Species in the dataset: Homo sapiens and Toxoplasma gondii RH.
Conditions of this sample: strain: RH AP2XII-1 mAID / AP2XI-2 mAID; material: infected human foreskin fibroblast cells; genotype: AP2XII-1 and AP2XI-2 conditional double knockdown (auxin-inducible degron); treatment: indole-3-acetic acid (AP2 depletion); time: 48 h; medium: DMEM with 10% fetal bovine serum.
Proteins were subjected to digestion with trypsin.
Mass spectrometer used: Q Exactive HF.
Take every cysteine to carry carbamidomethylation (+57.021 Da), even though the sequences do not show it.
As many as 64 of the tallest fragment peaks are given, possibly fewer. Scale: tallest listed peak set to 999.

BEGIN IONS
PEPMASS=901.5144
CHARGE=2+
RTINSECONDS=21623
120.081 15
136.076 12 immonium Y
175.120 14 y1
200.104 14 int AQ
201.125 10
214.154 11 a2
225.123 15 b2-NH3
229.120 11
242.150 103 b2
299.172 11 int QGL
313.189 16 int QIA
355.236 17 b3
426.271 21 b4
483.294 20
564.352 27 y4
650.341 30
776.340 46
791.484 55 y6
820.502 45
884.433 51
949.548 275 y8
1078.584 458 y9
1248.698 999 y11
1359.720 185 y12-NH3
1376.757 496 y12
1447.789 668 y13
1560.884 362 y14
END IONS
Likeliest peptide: IQIAQGLESAVQYLLR
Estimated confidence: 0.99
Chemical formula: C81H136N22O24; Intensity explained: 94%; Bonds covered: 9 of 15; Residues the ladder does not order: I1-Q2, G6-L7, S9-A10, V11-Q12, Y13-L15